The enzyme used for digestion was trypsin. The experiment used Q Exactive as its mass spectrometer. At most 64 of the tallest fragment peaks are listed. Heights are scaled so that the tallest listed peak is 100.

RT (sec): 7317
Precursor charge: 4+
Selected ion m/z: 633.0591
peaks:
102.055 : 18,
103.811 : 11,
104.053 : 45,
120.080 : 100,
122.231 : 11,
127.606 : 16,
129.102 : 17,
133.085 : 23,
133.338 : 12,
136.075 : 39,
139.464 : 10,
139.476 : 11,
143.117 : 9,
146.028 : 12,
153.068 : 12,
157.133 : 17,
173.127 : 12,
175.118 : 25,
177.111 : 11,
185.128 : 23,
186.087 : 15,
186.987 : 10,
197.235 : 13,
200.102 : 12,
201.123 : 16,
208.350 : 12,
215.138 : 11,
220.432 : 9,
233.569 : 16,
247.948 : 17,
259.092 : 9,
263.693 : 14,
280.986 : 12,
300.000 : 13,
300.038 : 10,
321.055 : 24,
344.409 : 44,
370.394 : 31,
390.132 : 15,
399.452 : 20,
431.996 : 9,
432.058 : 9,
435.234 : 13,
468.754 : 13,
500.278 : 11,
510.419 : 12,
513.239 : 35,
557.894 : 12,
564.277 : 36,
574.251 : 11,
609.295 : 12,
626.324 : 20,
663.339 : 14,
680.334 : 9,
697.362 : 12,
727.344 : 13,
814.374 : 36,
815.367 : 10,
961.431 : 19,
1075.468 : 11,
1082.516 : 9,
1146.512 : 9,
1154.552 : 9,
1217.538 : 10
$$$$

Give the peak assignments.
y1 at 175.118 | y3 at 435.234 | y4 at 564.277 | y5 at 727.344 | y6 at 814.374 | y7 at 961.431 | y8 at 1075.468 | y9 at 1146.512 | y10 at 1217.538 | y10^2 at 609.295 | b2 at 200.102 | b5 at 513.239 | b6 at 626.324 | b7 at 697.362 | y4-64 at 500.278 | y5-64 at 663.339 | y9-64 at 1082.516 | b7-17 at 680.334 | internal AI-28 at 157.133 | internal AI at 185.128 | internal NA at 186.087 | internal EE at 259.092 | internal MEE at 390.132 | Imm-E at 102.055 | Imm-M at 104.053 | Imm-F at 120.080 | Imm-Y at 136.075

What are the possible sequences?
- AQQNAIALMEEIAANFSYEM[Oxidation]IR - 99%

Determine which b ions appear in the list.
b2, b5, b6 and b7.

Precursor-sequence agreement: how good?
The theoretical value, m/z 633.0583, yields a relative error of +1.3 ppm.